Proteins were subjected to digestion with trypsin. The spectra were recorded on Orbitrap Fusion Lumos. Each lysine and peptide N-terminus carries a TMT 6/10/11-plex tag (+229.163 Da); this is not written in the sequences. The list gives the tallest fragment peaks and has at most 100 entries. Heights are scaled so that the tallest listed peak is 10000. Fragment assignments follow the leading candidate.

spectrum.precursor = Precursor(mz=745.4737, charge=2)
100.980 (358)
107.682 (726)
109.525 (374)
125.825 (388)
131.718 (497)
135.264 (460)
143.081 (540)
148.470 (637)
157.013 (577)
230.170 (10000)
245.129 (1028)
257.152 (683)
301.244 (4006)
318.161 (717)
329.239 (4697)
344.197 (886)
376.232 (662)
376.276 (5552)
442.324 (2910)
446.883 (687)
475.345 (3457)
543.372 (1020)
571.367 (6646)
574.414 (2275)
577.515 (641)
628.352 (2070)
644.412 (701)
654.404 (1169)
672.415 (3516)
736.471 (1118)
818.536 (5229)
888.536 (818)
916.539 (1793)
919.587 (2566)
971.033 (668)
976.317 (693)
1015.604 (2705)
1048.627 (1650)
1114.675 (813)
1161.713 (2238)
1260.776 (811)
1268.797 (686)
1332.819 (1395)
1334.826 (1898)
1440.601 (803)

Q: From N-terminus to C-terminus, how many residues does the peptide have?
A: Its length is 9 residues.

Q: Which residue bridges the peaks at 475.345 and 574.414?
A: That is a gap of 99.069, so it matches valine (V) (residue mass 99.068).

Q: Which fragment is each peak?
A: 376.276 y(1), 475.345 y(2), 574.414 y(3), 818.536 y(5), 919.587 y(6), 1048.627 y(7), 1161.713 y(8), 329.239 b(1), 442.324 b(2), 571.367 b(3), 672.415 b(4), 916.539 b(6), 1015.604 b(7), 1114.675 b(8), 654.404 b(4)-H2O, 301.244 a(1), 543.372 a(3), 888.536 a(6), 736.471 precursor-H2O^2+, 245.129 PF internal, 344.197 PFV internal, 230.170 tag ion

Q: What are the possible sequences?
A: VLETPFVVK
Match probability: 99%

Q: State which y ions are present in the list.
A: y1, y2, y3, y5, y6, y7 and y8.

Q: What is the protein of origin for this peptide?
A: AT-hook containing transcription factor 1 (AHCTF1, A0A8I3MSC3), residues 1408 to 1416 (other genes whose proteins hold it: 6).